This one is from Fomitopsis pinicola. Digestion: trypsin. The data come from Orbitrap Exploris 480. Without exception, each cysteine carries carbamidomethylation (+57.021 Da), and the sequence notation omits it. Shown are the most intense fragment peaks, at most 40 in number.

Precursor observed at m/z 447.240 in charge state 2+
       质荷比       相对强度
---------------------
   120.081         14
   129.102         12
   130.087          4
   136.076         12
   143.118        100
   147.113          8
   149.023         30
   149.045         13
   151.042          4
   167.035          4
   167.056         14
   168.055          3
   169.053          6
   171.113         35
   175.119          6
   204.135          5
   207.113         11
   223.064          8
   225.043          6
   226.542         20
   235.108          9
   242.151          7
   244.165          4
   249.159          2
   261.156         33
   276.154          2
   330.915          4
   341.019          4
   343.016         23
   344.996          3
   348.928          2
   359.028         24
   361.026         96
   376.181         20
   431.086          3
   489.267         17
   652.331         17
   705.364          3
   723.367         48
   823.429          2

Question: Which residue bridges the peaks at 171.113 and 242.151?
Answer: They sit 71.038 apart, and that matches alanine (A) (residue mass 71.037).

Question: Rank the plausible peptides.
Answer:
1. AVAYLDGGK - confident

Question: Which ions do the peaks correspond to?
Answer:
143.118 → a2
723.367 → y7
171.113 → b2
261.156 → y3
376.181 → y4
489.267 → y5
652.331 → y6
136.076 → immonium Y
129.102 → y1-H2O
207.113 → internal-AY-CO
235.108 → internal-AY
147.113 → y1
242.151 → b3
204.135 → y2
130.087 → y1-NH3
705.364 → y7-H2O

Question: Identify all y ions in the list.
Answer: y1, y2, y3, y4, y5, y6 and y7.